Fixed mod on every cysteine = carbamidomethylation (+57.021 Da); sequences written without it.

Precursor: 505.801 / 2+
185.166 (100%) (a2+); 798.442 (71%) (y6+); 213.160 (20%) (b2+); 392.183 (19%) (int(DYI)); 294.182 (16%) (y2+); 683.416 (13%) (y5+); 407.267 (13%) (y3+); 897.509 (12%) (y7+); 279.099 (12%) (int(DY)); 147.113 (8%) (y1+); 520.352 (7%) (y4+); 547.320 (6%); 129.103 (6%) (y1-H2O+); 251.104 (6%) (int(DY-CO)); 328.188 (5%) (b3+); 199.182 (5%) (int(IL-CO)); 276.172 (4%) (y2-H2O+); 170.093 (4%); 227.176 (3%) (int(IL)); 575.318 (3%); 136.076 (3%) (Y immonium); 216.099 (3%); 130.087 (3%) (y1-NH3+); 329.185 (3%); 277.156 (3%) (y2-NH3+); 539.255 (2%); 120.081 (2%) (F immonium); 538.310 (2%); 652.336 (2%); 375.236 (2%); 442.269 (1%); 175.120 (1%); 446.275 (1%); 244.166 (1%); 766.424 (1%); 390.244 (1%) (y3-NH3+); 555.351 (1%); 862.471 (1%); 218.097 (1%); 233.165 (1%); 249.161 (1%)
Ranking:
1) LVDYILFK, secure, 99%
Theoretical neutral mass: 1009.5848 Da | Intensity explained: 89% | Protein: Protein Z-dependent protease inhibitor (SERPINA10, Q9UK55) | Protein positions: 232-239 | Observed mass: 1009.587 Da | Order not fixed by the main ion series: none

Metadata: The sample was taken from Homo sapiens. These are HCD spectra.